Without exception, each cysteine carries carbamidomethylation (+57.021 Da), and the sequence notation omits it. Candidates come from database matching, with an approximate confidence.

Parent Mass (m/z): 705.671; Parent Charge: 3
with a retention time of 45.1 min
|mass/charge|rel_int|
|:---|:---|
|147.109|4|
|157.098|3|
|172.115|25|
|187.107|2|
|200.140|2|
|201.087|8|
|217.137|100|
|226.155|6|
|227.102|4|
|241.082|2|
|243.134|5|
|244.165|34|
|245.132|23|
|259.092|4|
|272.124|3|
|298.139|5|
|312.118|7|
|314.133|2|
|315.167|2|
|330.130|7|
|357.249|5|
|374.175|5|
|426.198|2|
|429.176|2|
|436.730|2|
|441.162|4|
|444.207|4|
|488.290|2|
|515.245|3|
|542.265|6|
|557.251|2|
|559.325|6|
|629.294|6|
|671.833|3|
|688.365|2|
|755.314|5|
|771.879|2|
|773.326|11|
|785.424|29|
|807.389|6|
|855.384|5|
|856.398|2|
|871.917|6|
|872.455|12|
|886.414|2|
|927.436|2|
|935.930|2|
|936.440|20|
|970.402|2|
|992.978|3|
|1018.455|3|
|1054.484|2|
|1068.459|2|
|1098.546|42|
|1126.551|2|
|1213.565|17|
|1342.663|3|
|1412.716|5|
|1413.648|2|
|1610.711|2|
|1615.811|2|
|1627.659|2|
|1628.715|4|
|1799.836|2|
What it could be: {"MIEEAEAKDPESPEAMLPK": 0.99}
Mods: none
Organism: Sordaria macrospora
Measured neutral mass: 2113.991 Da
Stretches of unproven order: M1-I2, E4-E6, A7-K8, P10-E11, P18-K19
Peaks accounted for:
244.165,y2+ +PK
357.249,y3+ +L
488.290,y4+ +M
559.325,y5+ +A
688.365,y6+ +E
785.424,y7+ +P
872.455,y8+ +S
436.730,y8++
1098.546,y10+ +PE
1213.565,y11+ +D
1412.716,y13+ +AK
935.930,y17++
245.132,b2+ +MI
374.175,b3+ +E
226.155,y2-H2O+
1610.711,b15-NH3+
217.137,a2+
200.140,internal-AK
201.087,internal-EA
227.102,internal-PE
241.082,internal-EE-H2O
243.134,internal-IE
259.092,internal-EE
272.124,internal-AEA
298.139,internal-PEA
312.118,internal-EEA-H2O
314.133,internal-PES
315.167,internal-AKD
330.130,internal-EEA
444.207,internal-EAKD
542.265,internal-PEAML

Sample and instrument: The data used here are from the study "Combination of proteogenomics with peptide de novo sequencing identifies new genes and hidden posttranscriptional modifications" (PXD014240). The analysed material came from Sordaria macrospora. Sample details: strain: R19027 (wild type); genotype: wild type; genome: PRJNA391581; material: mycelium; time: 7 days; medium: BMM liquid medium; method: trypsin digestion, pH 8. The enzyme used for digestion was trypsin.